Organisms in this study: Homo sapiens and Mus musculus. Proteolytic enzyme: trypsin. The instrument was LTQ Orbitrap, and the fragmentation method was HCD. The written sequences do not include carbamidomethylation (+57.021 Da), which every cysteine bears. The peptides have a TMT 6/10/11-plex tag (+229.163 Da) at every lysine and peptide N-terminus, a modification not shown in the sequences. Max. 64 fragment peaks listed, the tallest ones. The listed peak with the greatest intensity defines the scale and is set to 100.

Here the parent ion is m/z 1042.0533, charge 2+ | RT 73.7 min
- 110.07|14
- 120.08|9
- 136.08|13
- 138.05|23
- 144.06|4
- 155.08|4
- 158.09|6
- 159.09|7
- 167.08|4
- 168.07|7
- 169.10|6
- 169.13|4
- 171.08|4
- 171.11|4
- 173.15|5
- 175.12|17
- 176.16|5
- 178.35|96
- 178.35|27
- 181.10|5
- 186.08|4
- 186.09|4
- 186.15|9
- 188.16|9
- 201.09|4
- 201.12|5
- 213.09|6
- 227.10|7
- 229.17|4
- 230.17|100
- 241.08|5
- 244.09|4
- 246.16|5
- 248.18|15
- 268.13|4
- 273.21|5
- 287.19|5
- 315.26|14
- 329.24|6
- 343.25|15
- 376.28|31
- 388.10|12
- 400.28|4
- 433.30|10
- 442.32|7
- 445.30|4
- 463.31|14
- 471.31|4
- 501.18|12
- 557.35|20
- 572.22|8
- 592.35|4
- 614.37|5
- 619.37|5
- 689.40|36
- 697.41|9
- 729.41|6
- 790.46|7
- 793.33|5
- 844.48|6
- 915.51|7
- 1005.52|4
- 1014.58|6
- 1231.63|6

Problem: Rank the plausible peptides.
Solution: IVDGM[Oxidation]FAVCGVPESK (0.99)

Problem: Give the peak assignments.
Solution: y1 at 376.28, y2 at 463.31, y3 at 592.35, y4 at 689.40, y7 at 1005.52, b1 at 343.25, b2 at 442.32, b3 at 557.35, b4 at 614.37, y2-H2O at 445.30, b5-CH4SO at 697.41, b6-CH4SO at 844.48, b7-CH4SO at 915.51, b8-CH4SO at 1014.58, b10-CH4SO at 1231.63, a1 at 315.26, imm. F at 120.08, whole tag at 230.17

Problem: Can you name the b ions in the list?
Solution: b1, b2, b3 and b4.

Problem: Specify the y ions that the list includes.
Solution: y1, y2, y3, y4 and y7.